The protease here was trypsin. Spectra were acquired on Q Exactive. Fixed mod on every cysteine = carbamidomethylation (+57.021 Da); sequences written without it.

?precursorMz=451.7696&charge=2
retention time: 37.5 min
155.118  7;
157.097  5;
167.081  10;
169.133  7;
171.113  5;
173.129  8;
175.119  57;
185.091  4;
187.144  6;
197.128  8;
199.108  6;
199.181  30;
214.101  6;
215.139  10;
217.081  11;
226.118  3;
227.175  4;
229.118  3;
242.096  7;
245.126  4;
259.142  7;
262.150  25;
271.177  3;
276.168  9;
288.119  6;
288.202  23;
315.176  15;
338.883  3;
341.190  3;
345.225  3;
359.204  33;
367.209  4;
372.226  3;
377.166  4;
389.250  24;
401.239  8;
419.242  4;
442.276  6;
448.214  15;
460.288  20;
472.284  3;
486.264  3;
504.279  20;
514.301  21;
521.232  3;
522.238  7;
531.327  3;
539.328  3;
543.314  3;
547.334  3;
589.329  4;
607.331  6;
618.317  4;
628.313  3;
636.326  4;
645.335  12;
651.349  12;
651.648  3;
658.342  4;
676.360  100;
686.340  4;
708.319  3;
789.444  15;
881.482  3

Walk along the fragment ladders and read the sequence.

A precursor at m/z 451.7696 with charge 2+ means a neutral mass of 901.525 Da.

y series, reading in from the C-terminus, initial value water plus a proton (19.018):
y1 175.119: +156.101 = R
y2 276.168: +101.049 = T
y3 389.250: +113.082 = L/I
y4 460.288: +71.038 = A
y5 589.329: +129.041 = E
y6 676.360: +87.031 = S
y7 789.444: +113.084 = L/I
From the final y ion to the full peptide (MH+): 113.09 = L/I

Spectrum assigned to LLSEALTR (calc. 901.523 Da). The mass differences alone cannot distinguish L from I.

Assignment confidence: 99%
Peaks accounted for: 175.119 = y_1 | 187.144 = int LT-CO | 197.128 = int LT-H2O | 199.181 = a_2 | 215.139 = int LT | 217.081 = int SE | 227.175 = b_2 | 259.142 = y_2-NH3 | 276.168 = y_2 | 288.119 = int SEA | 372.226 = y_3-NH3 | 389.250 = y_3 | 442.276 = y_4-H2O | 460.288 = y_4 | 589.329 = y_5 | 676.360 = y_6 | 789.444 = y_7